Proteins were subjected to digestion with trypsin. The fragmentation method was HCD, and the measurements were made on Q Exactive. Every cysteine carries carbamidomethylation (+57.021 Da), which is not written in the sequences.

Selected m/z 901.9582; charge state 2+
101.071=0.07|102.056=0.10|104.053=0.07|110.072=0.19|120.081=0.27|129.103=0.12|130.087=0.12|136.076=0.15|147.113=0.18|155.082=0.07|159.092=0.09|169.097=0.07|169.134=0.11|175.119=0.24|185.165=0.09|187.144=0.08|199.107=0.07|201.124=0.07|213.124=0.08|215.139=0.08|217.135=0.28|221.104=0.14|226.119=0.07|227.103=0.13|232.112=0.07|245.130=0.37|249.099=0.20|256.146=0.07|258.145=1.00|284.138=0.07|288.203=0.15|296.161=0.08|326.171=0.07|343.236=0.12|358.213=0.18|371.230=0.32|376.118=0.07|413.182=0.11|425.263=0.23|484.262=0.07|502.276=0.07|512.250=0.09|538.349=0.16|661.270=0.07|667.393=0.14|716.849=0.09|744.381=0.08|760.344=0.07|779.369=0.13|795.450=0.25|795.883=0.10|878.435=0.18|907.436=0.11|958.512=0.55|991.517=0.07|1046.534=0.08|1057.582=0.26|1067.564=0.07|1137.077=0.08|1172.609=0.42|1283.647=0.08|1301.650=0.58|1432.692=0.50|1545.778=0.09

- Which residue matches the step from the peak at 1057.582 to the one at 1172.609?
  The gap is 115.027, which matches aspartate (D), residue mass 115.027.

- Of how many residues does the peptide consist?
  Number of residues: 15.

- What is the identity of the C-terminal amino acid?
  Arginine [R].

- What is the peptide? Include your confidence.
  SGLLMEDVYQELHLR
Conf.: 99%
Lower-ranked matches: none

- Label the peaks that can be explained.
  101.071: Q immonium, 102.056: E immonium, 104.053: M immonium, 110.072: H immonium, 136.076: Y immonium, 175.119: y1, 258.145: b3, 288.203: y2, 343.236: a4, 371.230: b4, 376.118: MED internal, 425.263: y3, 484.262: b5-H2O, 502.276: b5, 538.349: y4, 667.393: y5, 716.849: y11++, 795.450: y6, 958.512: y7, 1057.582: y8, 1172.609: y9, 1283.647: y10-H2O, 1301.650: y10, 1432.692: y11, 1545.778: y12

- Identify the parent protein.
  Fatty acid synthase (FASN, P12276, Gallus gallus), residues 986 to 1000.